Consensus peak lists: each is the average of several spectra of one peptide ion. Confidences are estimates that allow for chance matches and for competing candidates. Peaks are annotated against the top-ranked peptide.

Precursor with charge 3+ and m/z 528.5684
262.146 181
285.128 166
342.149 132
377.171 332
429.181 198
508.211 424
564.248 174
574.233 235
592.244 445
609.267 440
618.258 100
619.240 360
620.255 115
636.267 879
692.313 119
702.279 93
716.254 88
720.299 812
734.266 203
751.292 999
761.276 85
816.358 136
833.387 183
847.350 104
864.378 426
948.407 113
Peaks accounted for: 262.15 is y2+; 285.13 is b2+; 342.15 is b3+; 377.17 is y3+; 429.18 is b4+; 508.21 is y4+; 564.25 is a5+; 574.23 is b5-H2O+; 592.24 is b5+; 618.26 is y5-H2O+; 619.24 is y5-NH3+; 636.27 is y5+; 692.31 is a6+; 702.28 is b6-H2O+; 720.30 is b6+; 734.27 is y6-NH3+; 751.29 is y6+; 816.36 is b7-NH3+; 833.39 is b7+; 847.35 is y7-NH3+; 864.38 is y7+; 948.41 is b8+
Putative IDs:
#1 FHGSYQLDQMDSR	confident
Modifications: none
Share of listed intensity explained: 90%
Bond coverage: 10 of 12
Residues the ladder does not order: F1-H2, S12-R13

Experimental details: Species sampled: Zea mays. Peptides were fragmented with CID.